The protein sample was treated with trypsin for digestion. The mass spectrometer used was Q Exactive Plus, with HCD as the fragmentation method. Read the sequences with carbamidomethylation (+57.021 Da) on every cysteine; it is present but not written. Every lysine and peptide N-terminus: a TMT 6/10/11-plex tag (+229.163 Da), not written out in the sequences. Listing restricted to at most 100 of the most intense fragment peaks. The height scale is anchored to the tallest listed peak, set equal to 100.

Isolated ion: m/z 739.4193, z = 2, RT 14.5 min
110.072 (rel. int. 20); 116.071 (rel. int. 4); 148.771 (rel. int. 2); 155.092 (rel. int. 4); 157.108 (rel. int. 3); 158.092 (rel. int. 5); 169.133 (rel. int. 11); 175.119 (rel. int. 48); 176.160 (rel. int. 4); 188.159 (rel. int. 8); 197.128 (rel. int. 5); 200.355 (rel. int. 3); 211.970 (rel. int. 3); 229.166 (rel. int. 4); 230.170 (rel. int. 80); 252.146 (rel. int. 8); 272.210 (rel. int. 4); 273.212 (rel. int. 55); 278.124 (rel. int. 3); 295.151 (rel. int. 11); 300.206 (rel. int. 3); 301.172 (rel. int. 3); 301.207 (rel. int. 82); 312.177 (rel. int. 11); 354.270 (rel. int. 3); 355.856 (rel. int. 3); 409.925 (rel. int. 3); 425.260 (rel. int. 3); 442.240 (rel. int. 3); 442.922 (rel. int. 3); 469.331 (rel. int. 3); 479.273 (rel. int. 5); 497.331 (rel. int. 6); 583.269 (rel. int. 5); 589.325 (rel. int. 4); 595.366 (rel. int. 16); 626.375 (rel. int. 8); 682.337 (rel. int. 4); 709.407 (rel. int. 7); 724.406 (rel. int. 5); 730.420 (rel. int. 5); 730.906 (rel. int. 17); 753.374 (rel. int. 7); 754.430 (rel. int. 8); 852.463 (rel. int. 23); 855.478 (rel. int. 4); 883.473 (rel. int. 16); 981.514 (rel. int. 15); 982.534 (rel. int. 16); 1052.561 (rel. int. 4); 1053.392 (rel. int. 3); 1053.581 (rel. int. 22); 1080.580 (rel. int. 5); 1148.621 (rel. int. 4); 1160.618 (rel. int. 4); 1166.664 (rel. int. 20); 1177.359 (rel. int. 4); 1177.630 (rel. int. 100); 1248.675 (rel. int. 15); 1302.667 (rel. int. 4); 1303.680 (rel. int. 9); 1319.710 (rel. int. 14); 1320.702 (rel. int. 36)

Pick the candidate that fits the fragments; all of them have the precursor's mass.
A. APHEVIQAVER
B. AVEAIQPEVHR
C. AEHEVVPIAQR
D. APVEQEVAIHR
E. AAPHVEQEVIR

The answer is D, APVEQEVAIHR. Matched b and y ions: 5 for A, 6 for B, 4 for C, 18 for D and 4 for E.

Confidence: 99%
Interpreted peaks:
110.072 → imm. H
157.108 → y1-H2O
158.092 → y1-NH3
169.133 → int PV-CO
175.119 → y1
197.128 → int PV
230.170 → cleaved tag
273.212 → a1
295.151 → y2-NH3
301.207 → b1
312.177 → y2
425.260 → y3
469.331 → a3
479.273 → y4-NH3
497.331 → b3
583.269 → int PVEQE
589.325 → y10(2+)
595.366 → y5
626.375 → b4
682.337 → int PVEQEV
724.406 → y6
730.420 → precursor-H2O(2+)
730.906 → precursor-NH3(2+)
754.430 → b5
852.463 → y7
855.478 → a6
883.473 → b6
981.514 → y8
982.534 → b7
1053.581 → b8
1080.580 → y9
1160.618 → y10-NH3
1166.664 → b9
1177.630 → y10